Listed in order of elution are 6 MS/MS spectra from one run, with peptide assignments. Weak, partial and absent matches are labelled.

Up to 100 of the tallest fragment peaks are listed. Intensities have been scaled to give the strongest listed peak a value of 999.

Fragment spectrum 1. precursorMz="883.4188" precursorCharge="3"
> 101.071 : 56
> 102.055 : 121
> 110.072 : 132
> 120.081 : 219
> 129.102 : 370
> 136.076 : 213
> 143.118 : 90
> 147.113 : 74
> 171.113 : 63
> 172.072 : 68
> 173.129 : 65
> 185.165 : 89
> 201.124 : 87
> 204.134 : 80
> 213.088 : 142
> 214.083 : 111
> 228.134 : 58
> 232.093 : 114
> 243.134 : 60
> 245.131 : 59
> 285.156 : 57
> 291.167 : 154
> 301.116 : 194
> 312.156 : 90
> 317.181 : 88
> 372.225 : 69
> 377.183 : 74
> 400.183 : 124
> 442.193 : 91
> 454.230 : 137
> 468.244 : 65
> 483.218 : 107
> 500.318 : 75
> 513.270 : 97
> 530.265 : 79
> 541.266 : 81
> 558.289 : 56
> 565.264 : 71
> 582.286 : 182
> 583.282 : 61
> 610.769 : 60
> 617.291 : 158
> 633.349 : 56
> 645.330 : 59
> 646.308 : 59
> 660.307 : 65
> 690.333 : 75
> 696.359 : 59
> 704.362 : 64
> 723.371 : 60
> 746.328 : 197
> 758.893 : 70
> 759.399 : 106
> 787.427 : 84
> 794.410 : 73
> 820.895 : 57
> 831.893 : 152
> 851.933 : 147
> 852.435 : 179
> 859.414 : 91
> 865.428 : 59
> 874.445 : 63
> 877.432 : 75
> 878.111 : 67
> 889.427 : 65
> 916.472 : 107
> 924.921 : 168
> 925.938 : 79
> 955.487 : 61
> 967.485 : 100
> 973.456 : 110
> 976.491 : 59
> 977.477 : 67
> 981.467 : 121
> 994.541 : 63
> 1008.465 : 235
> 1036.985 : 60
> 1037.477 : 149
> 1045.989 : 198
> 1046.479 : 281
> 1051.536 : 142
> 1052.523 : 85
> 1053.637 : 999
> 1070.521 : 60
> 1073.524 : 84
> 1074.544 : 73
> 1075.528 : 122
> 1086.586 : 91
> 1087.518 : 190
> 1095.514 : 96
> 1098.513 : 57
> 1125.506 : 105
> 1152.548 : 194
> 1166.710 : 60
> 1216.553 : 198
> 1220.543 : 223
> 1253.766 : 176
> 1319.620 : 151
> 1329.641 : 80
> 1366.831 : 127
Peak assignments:
147.113  y1
204.134  y2
291.167  y3
454.230  y4
617.291  y5
746.328  y6
859.414  y7
973.456  y8
1087.518  y9
1216.553  y10
1329.641  y11
820.895  y14++
924.921  y16++
981.467  y17++
1045.989  y18++
1095.514  y19++
1152.548  y20++
232.093  b3
558.289  b6
1008.465  b10
1220.543  b12
1319.620  b13
129.102  y1-H2O
1036.985  y18-H2O++
1037.477  y18-NH3++
214.083  b3-H2O
442.193  b5-NH3
541.266  b6-NH3
285.156  int. GLN
312.156  int. PDV
102.055  immonium E
136.076  immonium Y
Assignment: SSGLNVELGEPDVIENNIEYYSGK plus a sodium ion in place of a proton (+21.982 Da), site not determined
Probability correct: 0.90
Alternative assignments: -
Organism: Methanococcus maripaludis
Precursor neutral mass: 2647.235 Da

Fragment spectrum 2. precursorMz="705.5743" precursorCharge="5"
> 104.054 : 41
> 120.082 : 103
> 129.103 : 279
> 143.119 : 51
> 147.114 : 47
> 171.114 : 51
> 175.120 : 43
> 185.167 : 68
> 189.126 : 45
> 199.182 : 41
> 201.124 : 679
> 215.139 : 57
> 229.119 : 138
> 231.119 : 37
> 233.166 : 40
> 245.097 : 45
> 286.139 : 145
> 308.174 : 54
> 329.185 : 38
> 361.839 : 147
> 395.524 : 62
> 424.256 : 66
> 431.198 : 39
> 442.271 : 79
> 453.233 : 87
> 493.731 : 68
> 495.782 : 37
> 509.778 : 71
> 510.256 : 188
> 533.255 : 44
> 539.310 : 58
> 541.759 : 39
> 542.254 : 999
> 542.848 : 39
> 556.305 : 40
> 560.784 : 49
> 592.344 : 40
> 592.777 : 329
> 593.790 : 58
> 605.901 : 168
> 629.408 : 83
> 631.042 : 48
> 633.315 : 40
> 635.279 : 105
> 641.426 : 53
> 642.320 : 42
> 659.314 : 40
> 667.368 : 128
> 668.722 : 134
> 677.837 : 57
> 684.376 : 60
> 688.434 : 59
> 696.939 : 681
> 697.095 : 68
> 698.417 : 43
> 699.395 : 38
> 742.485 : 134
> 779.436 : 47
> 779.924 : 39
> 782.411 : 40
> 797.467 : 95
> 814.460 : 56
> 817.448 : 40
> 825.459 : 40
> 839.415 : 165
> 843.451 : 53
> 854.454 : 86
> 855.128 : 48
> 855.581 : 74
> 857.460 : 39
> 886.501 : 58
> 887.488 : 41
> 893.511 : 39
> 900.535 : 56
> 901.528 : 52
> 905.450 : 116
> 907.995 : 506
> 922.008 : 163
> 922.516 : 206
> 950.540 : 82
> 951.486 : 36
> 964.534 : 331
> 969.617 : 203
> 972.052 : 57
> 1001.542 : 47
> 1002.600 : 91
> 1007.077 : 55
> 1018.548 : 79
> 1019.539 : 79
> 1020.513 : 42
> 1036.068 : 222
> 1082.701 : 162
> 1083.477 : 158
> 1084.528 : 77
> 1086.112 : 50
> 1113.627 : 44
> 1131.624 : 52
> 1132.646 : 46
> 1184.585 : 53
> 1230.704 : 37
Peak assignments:
175.120  y1
539.310  y5
667.368  y7
839.415  y9
493.731  y10++
542.254  y11++
361.839  y11+++
592.777  y12++
395.524  y12+++
642.320  y13++
677.837  y14++
229.119  b2
286.139  b3
659.314  b6
922.008  b17++
1036.068  b19++
814.460  b23+++
510.256  y11-CH4SO++
560.784  y12-CH4SO++
633.315  y13-H2O++
201.124  a2
308.174  int. HAV
329.185  int. AEK
431.198  int. GMLE
442.271  int. LAEK
104.054  immonium M
922.516  b17++ isotope
Assignment: DIGMLELAEKAGIKYPLIDVAVTPM(+15.99)GN(+0.98)GAGHAVR
Probability correct: 0.85
Alternative assignments: -
Mods: oxidation on M25 and deamidation on N27
Elemental formula: C155H255N41O48S2
Bonds covered: 14 of 33
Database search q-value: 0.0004
Organism: Methanococcus maripaludis
Precursor neutral mass: 3522.835 Da
Order taken from the database: D1-I2, M4-E6, L7-L17, I18-D19, G26-N27, G28-A29, G30-V33

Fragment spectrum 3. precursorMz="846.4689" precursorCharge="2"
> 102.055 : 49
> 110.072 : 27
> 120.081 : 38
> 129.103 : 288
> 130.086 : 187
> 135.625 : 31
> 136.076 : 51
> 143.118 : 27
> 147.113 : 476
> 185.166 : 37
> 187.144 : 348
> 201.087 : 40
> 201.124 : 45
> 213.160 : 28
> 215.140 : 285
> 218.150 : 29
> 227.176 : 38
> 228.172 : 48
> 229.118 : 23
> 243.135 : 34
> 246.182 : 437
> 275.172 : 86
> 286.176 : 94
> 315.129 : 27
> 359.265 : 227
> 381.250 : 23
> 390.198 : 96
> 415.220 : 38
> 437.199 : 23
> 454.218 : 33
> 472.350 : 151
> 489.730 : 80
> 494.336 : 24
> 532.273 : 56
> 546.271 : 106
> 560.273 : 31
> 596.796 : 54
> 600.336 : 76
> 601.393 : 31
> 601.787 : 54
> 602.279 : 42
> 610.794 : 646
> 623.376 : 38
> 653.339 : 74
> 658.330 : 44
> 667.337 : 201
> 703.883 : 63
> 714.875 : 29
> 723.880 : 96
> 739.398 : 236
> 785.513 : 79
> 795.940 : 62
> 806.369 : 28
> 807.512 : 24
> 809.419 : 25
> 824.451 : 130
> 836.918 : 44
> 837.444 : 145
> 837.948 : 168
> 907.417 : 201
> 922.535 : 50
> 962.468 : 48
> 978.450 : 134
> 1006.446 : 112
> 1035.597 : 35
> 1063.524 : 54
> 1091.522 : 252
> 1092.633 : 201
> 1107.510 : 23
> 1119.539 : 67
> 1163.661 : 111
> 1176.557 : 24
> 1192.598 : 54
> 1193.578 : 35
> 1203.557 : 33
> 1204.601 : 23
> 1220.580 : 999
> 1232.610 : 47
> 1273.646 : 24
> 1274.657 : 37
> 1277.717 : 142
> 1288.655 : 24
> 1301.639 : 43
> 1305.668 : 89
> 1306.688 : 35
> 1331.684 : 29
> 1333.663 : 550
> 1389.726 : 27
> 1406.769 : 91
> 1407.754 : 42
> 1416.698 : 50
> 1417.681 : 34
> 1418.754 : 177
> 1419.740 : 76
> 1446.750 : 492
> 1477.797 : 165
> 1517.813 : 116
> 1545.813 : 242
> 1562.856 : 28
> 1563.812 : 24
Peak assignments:
147.113  y1
246.182  y2
359.265  y3
472.350  y4
601.393  y5
785.513  y7
922.535  y8
1035.597  y9
1092.633  y10
1163.661  y11
1277.717  y12
1406.769  y13
703.883  y13++
1477.797  y14
739.398  y14++
795.940  y15++
215.140  b2
286.176  b3
415.220  b4
907.417  b9
978.450  b10
1220.580  b12
1333.663  b13
1446.750  b14
1545.813  b15
129.103  y1-H2O
130.086  y1-NH3
228.172  y2-H2O
1389.726  y13-NH3
1203.557  b12-NH3
187.144  a2
1305.668  a13
1418.754  a14
1517.813  a15
837.948  prec-NH3++
185.166  int. LV-CO
201.087  int. AE
213.160  int. LV
227.176  int. IL
243.135  int. IE
315.129  int. AEN
102.055  immonium E
Assignment: TLAENAGLDAIEILVK with a sodium ion in place of a proton (+21.982 Da) (unlocalised)
Probability correct: 0.90
Alternative assignments: -
Precursor neutral mass: 1690.923 Da

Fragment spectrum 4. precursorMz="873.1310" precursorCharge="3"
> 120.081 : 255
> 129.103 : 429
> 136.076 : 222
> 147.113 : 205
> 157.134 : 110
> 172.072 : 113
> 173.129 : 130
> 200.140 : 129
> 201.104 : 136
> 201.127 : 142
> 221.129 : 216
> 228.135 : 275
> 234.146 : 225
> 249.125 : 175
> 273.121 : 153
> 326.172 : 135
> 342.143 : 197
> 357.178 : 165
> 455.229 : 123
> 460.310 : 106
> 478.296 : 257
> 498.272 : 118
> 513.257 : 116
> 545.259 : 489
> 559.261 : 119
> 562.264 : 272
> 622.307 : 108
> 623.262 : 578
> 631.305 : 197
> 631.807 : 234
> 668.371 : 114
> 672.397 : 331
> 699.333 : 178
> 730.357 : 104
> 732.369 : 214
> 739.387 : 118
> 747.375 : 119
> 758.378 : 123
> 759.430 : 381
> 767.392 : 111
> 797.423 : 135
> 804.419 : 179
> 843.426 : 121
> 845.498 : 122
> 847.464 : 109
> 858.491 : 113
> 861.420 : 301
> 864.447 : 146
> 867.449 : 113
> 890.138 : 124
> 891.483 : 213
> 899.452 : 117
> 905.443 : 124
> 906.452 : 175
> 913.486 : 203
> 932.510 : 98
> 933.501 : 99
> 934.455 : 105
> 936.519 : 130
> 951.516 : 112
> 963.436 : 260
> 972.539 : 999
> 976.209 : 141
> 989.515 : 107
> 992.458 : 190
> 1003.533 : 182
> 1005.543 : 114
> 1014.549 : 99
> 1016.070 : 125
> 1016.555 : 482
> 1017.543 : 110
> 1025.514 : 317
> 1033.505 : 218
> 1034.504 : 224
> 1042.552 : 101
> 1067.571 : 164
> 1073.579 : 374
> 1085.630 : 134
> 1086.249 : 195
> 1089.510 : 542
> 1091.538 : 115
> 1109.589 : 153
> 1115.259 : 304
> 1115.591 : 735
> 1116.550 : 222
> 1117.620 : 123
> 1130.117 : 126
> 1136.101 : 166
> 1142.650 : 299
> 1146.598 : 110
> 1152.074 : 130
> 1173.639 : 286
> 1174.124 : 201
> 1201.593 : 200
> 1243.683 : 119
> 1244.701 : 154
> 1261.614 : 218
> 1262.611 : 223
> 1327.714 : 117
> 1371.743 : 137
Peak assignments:
147.113  y1
234.146  y2
460.310  y4
672.397  y6
759.430  y7
858.491  y8
972.539  y10
1085.630  y11
1142.650  y12
1243.683  y13
1016.070  y20++
172.072  b2
273.121  b3
1033.505  b10
1146.598  b11
1261.614  b12
129.103  y1-H2O
342.143  b4-H2O
455.229  b5-H2O
867.449  prec-NH3+++
228.135  int. GIG
326.172  int. PDL
1034.504  b10 isotope
1262.611  b12 isotope
Assignment: NGTSINPDLVIDLTGIGGVSPDLISK + a sodium ion in place of a proton (+21.982 Da) (site open)
Probability correct: 0.90
Alternative assignments: -
Organism: Methanococcus maripaludis
Precursor neutral mass: 2616.371 Da

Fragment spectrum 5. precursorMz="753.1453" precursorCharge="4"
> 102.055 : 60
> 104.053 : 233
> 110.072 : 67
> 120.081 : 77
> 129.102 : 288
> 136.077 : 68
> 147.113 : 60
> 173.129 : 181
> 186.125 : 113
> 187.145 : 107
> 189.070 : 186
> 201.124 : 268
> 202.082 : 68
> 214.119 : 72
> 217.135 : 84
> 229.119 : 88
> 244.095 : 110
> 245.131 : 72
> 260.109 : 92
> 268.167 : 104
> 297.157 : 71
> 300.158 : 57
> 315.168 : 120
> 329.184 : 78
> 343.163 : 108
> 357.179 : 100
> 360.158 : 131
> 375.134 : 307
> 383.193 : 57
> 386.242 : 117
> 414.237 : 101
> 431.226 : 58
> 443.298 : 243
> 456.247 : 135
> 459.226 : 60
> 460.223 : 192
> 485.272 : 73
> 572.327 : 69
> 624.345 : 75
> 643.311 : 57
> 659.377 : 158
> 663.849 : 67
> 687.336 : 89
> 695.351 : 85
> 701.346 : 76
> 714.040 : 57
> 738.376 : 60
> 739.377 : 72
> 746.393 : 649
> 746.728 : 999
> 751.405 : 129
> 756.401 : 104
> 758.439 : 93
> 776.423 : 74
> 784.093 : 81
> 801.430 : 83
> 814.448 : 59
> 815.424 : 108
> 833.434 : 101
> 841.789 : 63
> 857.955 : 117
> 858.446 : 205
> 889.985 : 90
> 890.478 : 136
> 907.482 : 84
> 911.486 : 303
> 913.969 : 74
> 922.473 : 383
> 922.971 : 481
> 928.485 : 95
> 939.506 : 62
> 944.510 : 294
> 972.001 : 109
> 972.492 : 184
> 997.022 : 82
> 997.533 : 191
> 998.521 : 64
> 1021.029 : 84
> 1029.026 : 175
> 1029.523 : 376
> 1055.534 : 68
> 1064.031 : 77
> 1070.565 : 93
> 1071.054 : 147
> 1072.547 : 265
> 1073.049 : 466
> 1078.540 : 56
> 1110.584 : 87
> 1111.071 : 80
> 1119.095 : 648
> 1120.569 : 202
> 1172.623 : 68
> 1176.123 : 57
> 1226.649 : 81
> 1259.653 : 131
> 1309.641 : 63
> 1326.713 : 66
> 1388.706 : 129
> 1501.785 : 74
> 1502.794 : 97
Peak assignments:
147.113  y1
485.272  y5
701.346  y7
911.486  y9
456.247  y9++
1309.641  y12
833.434  y15++
889.985  y16++
939.506  y17++
997.022  y18++
1070.565  y19++
714.040  y19+++
1119.095  y20++
746.393  y20+++
784.093  y21+++
189.070  b2
260.109  b3
375.134  b4
129.102  y1-H2O
201.124  y2-NH3
1110.584  y20-NH3++
972.492  b18-H2O++
244.095  int. GAD
300.158  int. ADI
357.179  int. GADI
360.158  int. PFD
459.226  int. PFDV
687.336  int. PFDVLD
104.053  immonium M
110.072  immonium H
120.081  immonium F
746.728  y20+++ isotope
997.533  y18++ isotope
Assignment: MGADIATIPFDVLDKLFNHPLTDN(-17.03)GIAK
Probability correct: 0.40
Alternative assignments: MGADIATIPFDVIDKLFNHPLTDN(-17.03)GIAK (confidence 0.25)
The sequence fits with Ile and with Leu.
Precursor neutral mass: 3008.552 Da

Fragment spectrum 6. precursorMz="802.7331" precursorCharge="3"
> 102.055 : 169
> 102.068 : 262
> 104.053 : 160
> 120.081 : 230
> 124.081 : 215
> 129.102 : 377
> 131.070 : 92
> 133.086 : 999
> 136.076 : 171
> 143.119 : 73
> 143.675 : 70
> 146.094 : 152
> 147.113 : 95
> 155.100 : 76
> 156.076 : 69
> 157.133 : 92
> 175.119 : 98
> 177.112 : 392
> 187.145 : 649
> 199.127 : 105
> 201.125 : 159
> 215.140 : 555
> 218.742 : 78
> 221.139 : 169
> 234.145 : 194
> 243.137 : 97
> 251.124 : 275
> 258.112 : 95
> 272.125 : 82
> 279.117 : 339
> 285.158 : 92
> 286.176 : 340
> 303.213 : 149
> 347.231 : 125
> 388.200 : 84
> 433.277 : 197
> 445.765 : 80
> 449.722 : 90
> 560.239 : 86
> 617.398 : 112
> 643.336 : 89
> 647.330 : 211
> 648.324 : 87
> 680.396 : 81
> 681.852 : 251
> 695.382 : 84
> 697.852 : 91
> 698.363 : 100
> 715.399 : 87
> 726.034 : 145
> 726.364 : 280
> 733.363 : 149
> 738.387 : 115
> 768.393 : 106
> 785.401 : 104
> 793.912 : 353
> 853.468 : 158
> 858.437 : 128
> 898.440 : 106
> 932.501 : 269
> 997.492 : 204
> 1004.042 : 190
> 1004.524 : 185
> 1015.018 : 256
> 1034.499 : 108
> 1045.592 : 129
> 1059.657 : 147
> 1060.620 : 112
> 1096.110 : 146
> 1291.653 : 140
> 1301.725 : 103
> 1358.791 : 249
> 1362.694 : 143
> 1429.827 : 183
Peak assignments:
147.113  y1
234.145  y2
347.231  y3
733.363  y7
932.501  y9
1045.592  y10
1291.653  y12
1362.694  y13
681.852  y13++
738.387  y14++
793.912  y15++
858.437  y16++
1015.018  y19++
279.117  b2
129.102  y1-H2O
785.401  y15-NH3++
251.124  a2
272.125  int. EAA
102.055  immonium E
104.053  immonium M
120.081  immonium F
Assignment: MFVEALEE(-18.01)IAMDIAKEAADLSK
Probability correct: 0.70
Alternative assignments: MFVEALE(-18.01)EIAMDIAKEAADLSK (confidence 0.15)
Too few site-determining ions to place the modification firmly.
Organism: Methanococcus maripaludis
Precursor neutral mass: 2405.177 Da

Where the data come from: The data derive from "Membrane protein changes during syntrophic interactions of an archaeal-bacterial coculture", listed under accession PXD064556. The study covers Nitratidesulfovibrio vulgaris str. Hildenborough and Methanococcus maripaludis S2. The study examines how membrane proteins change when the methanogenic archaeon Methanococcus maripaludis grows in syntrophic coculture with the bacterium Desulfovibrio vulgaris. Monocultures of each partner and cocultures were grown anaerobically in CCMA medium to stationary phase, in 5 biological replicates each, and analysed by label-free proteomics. Sample details: treatment: monoculture; material: whole cells; medium: CCMA medium, anaerobic, 37 °C; time: stationary phase. The peptides come from proteins digested with trypsin. Measured on Orbitrap Exploris 480 (HCD).